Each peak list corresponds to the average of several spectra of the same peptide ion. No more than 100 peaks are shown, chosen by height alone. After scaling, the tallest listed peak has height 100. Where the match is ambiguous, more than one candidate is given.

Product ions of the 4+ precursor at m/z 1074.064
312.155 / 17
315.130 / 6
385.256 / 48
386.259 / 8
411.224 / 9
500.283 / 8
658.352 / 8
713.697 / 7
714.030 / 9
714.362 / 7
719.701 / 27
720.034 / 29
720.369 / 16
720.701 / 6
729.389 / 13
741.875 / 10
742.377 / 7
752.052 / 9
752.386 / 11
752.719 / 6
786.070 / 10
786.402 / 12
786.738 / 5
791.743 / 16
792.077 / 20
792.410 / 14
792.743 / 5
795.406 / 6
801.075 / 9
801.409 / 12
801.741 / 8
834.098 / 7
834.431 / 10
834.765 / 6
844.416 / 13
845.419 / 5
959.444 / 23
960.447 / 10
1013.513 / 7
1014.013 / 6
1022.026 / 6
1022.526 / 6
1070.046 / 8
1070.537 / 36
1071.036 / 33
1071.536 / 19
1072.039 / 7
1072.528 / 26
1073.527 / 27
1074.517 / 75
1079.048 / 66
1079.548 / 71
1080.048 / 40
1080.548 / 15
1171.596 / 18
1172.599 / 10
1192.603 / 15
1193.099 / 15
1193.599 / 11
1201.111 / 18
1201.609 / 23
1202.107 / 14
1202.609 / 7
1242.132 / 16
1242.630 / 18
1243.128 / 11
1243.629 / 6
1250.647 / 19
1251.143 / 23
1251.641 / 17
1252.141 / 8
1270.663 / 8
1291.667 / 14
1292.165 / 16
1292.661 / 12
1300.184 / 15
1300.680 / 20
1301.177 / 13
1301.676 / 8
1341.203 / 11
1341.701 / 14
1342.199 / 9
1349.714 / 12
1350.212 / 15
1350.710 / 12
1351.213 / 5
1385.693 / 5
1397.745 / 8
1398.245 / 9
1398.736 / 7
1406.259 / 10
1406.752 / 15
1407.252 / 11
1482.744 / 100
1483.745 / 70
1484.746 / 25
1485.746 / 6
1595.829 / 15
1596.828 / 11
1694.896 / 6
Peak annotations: 385.256 (y3), 500.283 (y4), 658.352 (y6), 729.389 (y7), 844.416 (y8), 959.444 (y9), 1171.596 (y11), 1270.663 (y12), 1385.693 (y13), 1482.744 (y14), 741.875 (y14++), 1595.829 (y15), 1694.896 (y16), 315.130 (b3), 1022.026 (b20++), 1079.048 (b21++), 719.701 (b21+++), 752.052 (b22+++), 1201.111 (b23++), 801.075 (b23+++), 1250.647 (b24++), 834.098 (b24+++), 1300.184 (b25++), 1349.714 (b26++), 1406.259 (b27++), 1013.513 (b20-NH3++), 1070.046 (b21-H2O++), 1070.537 (b21-NH3++), 1192.603 (b23-NH3++), 1242.132 (b24-NH3++), 1291.667 (b25-NH3++), 1341.203 (b26-NH3++), 1397.745 (b27-NH3++), 312.155 (int. PDV), 411.224 (int. PDVV), 386.259 (y3 isotope), 720.034 (b21+++ isotope), 720.369 (b21+++ 2nd isotope), 720.701 (b21+++ 3rd isotope), 742.377 (y14++ isotope), 752.386 (b22+++ isotope), 752.719 (b22+++ 2nd isotope), 801.409 (b23+++ isotope), 801.741 (b23+++ 2nd isotope), 834.431 (b24+++ isotope), 834.765 (b24+++ 2nd isotope), 845.419 (y8 isotope), 960.447 (y9 isotope), 1014.013 (b20-NH3++ isotope), 1022.526 (b20++ isotope), 1071.036 (b21-NH3++ isotope), 1071.536 (b21-NH3++ 2nd isotope), 1072.039 (b21-NH3++ 3rd isotope), 1079.548 (b21++ isotope), 1080.048 (b21++ 2nd isotope), 1080.548 (b21++ 3rd isotope), 1172.599 (y11 isotope), 1193.099 (b23-NH3++ isotope), 1193.599 (b23-NH3++ 2nd isotope), 1201.609 (b23++ isotope), 1202.107 (b23++ 2nd isotope), 1202.609 (b23++ 3rd isotope), 1242.630 (b24-NH3++ isotope), 1243.128 (b24-NH3++ 2nd isotope), 1243.629 (b24-NH3++ 3rd isotope), 1251.143 (b24++ isotope), 1251.641 (b24++ 2nd isotope), 1252.141 (b24++ 3rd isotope), 1292.165 (b25-NH3++ isotope), 1292.661 (b25-NH3++ 2nd isotope), 1300.680 (b25++ isotope), 1301.177 (b25++ 2nd isotope), 1301.676 (b25++ 3rd isotope), 1341.701 (b26-NH3++ isotope), 1342.199 (b26-NH3++ 2nd isotope), 1350.212 (b26++ isotope), 1350.710 (b26++ 2nd isotope), 1351.213 (b26++ 3rd isotope), 1398.245 (b27-NH3++ isotope), 1398.736 (b27-NH3++ 2nd isotope), 1406.752 (b27++ isotope), 1407.252 (b27++ 2nd isotope), 1483.745 (y14 isotope), 1484.746 (y14 2nd isotope), 1485.746 (y14 3rd isotope), 1596.828 (y15 isotope)
Interpretation: QGEPLGLGHSILC[Carbamidomethyl]ARPAIGDNPFVVVLPDVVIDDASADPLR, probability 0.99
Calculated mass: 4292.2263 Da
Explained intensity: 85%
Bonds covered: 18 of 40
Source protein: UTP--glucose-1-phosphate uridylyltransferase (galF, P0AAB6)
Position in protein: 104-144
Species: Escherichia coli
Stretches of unproven order: Q1-E3, P4-D20, V31-I32, S36-A37, P39-R41

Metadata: The sample under study is from Escherichia coli. Fragmentation type: HCD.